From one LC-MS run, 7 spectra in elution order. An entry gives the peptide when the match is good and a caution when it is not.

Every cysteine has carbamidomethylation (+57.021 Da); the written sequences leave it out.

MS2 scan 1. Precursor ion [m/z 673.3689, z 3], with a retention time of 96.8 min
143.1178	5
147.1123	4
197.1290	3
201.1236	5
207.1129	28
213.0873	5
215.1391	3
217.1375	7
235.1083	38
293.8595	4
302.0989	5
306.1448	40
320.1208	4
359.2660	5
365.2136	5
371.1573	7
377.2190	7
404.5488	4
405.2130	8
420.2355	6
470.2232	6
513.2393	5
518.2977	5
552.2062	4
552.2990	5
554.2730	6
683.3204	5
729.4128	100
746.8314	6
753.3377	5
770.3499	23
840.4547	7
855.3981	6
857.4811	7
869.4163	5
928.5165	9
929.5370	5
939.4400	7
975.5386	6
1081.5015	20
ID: AYAVILTTGEAAQPSADVLK 0.90
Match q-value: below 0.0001
Peak assignments:
y1	147.1123
LT-H2O internal	197.1290
a2	207.1129
LT internal	215.1391
b2	235.1083
b3	306.1448
y3	359.2660
y7^2	365.2136
PSAD internal	371.1573
a4	377.2190
b4	405.2130
y8-H2O^2	420.2355
PSADV internal	470.2232
b5	518.2977
y7	729.4128
y8-NH3	840.4547
y8	857.4811
y9	928.5165

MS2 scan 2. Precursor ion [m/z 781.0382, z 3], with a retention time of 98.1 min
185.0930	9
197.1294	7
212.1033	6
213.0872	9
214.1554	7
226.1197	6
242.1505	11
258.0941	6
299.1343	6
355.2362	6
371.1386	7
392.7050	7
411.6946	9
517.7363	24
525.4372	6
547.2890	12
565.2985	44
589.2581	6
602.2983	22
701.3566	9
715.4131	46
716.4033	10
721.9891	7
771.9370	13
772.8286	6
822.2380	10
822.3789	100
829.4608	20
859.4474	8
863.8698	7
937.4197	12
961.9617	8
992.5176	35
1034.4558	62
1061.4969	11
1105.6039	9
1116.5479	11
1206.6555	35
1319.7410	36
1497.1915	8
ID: TQCIVVTGSDVFPDPCPGTYK 0.90
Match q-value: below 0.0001
Peak assignments:
b2-H2O	212.1033
b2-NH3	213.0872
y7^2	411.6946
y9^2	517.7363
y5-H2O	547.2890
y5	565.2985
b5	602.2983
b6	701.3566
y7	822.3789
b8	859.4474
y8	937.4197
y9	1034.4558
b10	1061.4969
Probable co-eluting peptide: QLLTLYNPTGTALR, charge 2, m/z 780.94; its peaks: b2 242.1505, b3 355.2362, y7 715.4131, y9 992.5176, y10 1105.6039, y11 1206.6555, y12 1319.7410

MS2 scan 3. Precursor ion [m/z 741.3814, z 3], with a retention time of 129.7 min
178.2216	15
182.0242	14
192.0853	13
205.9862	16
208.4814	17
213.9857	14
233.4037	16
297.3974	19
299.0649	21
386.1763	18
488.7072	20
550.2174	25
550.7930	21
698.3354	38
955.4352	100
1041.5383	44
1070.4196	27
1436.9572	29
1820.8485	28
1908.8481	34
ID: DPDVTVAPVFLLGESSVEYGK 0.60
Peak assignments:
b7	698.3354
y9	955.4352
b10	1041.5383

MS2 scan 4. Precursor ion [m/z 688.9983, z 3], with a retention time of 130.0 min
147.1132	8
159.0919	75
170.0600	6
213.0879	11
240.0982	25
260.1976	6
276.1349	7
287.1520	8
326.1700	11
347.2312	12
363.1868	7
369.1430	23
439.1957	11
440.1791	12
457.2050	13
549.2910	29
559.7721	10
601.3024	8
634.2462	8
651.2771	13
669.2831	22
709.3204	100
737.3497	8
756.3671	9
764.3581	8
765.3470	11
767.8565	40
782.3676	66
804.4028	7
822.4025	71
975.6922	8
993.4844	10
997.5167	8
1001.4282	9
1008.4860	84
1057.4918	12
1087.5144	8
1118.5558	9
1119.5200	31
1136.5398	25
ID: QQEAPDLFQWLCSDSLK 0.99
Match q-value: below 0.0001
Peak assignments:
y1	147.1132
immonium W	159.0919
PD internal	213.0879
b2-NH3	240.0982
y2	260.1976
FQ internal	276.1349
PDL internal	326.1700
y3	347.2312
b3-NH3	369.1430
b4-H2O	439.1957
b4-NH3	440.1791
b4	457.2050
y5	549.2910
y9-H2O^2	559.7721
PDLFQ internal	601.3024
b6-H2O	651.2771
b6	669.2831
y6	709.3204
y12^2	756.3671
b7-H2O	764.3581
b7-NH3	765.3470
b7	782.3676
y7-H2O	804.4028
y7	822.4025
y8	1008.4860
b9	1057.4918
y9-NH3	1119.5200
y9	1136.5398

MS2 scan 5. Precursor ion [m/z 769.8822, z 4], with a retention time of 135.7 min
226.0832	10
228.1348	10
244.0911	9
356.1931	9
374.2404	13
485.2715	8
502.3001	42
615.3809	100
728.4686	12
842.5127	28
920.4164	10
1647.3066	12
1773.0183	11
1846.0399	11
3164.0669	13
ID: LNNEYLELNYREDEYFENIIQNLK 0.90
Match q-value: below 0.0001
Peak assignments:
NE-H2O internal	226.0832
b2	228.1348
NE internal	244.0911
IQN internal	356.1931
y3	374.2404
y4-NH3	485.2715
y4	502.3001
y5	615.3809
y6	728.4686
y7	842.5127

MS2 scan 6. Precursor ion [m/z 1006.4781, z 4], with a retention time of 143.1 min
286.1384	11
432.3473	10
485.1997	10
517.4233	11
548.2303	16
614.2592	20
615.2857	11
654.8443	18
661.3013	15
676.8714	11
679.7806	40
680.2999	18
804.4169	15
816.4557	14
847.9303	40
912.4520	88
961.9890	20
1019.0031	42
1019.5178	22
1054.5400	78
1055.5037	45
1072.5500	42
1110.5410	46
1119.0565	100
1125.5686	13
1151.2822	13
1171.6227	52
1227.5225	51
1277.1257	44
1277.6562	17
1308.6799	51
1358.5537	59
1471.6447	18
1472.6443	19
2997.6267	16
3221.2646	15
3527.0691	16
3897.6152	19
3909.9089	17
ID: DLGMMIHEQGDMIDSIEANVESAEVHVQQANQQLSR 0.90
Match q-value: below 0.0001
Peak assignments:
b3	286.1384
b5	548.2303
b11^2	614.2592
y11^2	654.8443
b6	661.3013
b12^2	679.7806
y14^2	804.4169
y15^2	847.9303
y16^2	912.4520
y17^2	961.9890
y18^2	1019.0031
y19^2	1054.5400
y9-NH3	1055.5037
y9	1072.5500
y20-NH3^2	1110.5410
y20^2	1119.0565
y10	1171.6227
b11	1227.5225
y11	1308.6799
b12	1358.5537
b13	1471.6447
b13+i	1472.6443

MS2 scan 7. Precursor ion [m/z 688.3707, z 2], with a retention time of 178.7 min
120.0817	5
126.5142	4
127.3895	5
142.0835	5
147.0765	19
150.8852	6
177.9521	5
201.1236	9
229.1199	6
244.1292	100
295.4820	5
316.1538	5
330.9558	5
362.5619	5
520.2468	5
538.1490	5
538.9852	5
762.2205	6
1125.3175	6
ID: DLSALLAMFGLPQ 0.90
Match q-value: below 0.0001
Peak assignments:
immonium F	120.0817
y1	147.0765
a2	201.1236
b2	229.1199
y2	244.1292
b3	316.1538

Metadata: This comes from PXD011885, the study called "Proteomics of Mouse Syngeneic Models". The sample material stems from Mus musculus. Digestion protease: trypsin. Fragment spectra were generated by HCD and measured on Q Exactive.